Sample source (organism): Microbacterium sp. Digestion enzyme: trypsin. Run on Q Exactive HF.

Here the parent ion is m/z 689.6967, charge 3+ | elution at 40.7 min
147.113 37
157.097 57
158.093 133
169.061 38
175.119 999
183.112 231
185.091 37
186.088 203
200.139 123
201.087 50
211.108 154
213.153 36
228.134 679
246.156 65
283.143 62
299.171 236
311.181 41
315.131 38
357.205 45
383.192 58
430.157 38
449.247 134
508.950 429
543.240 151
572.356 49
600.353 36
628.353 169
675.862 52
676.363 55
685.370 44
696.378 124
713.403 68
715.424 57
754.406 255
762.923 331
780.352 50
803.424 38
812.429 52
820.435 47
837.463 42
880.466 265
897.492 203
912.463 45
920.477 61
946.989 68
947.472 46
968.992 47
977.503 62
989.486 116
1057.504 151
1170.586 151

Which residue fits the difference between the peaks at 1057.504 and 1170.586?
Measured gap 113.082 versus residue mass 113.084: a match to leucine or isoleucine (L/I).

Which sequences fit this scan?
INAEDPGRGFLPSPGRVER 99%

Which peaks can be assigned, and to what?
- internal-PS-CO, 157.097
- y1-NH3, 158.093
- y1, 175.119
- internal-PS, 185.091
- internal-NA, 186.088
- a2, 200.139
- internal-AE, 201.087
- b2-NH3, 211.108
- b2, 228.134
- b3, 299.171
- internal-PGR, 311.181
- internal-NAE, 315.131
- y6^2, 357.205
- internal-NAED, 430.157
- y8^2, 449.247
- b5, 543.240
- internal-PGRGFL, 628.353
- y6-NH3, 696.378
- y6, 713.403
- y14-NH3^2, 754.406
- y14^2, 762.923
- y15^2, 820.435
- y8-NH3, 880.466
- y8, 897.492
- y17^2, 920.477
- b18^2, 946.989
- y18-NH3^2, 968.992
- y18^2, 977.503
- b10, 1057.504
- b11, 1170.586

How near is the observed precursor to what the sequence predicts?
The deviation from the calculated m/z of 689.6959 is +1.2 ppm.